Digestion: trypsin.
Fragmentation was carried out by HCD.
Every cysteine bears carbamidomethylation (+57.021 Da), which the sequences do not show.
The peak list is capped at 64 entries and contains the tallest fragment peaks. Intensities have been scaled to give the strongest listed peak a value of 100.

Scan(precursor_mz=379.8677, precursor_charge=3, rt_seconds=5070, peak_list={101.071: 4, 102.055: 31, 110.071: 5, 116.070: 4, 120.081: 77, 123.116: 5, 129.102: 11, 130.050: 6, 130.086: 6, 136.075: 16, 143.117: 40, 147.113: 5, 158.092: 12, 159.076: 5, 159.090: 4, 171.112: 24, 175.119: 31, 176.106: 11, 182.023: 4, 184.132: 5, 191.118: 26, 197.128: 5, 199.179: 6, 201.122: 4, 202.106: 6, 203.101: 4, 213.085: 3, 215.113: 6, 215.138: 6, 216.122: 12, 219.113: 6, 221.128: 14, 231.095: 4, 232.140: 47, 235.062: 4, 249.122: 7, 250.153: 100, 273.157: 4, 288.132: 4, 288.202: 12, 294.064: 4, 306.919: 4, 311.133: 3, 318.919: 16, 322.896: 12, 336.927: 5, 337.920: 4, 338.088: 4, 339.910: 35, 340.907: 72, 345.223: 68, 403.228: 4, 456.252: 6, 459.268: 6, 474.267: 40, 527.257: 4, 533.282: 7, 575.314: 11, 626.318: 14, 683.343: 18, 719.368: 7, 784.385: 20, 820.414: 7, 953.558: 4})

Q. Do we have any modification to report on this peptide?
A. None.

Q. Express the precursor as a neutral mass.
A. It comes to 1136.581 Da, via (m/z − 1.00728) × 3.

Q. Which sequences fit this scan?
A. VAFTGSTEIGR
Confidence: 99%

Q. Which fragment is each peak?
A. y1 at 175.119; y2 at 232.140; y3 at 345.223; y4 at 474.267; y5 at 575.314; y7 at 719.368; y8 at 820.414; b2 at 171.112; y1-NH3 at 158.092; y2-NH3 at 215.113; y4-H2O at 456.252; a2 at 143.117; immonium E at 102.055; immonium F at 120.081

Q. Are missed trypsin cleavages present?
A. It has none.

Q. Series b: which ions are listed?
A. b2.

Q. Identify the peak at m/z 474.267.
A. The peak at m/z 474.267 comes from y4, that is, the last 4 residues (EIGR), charge 1+.

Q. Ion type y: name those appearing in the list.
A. y1, y2, y3, y4, y5, y7 and y8.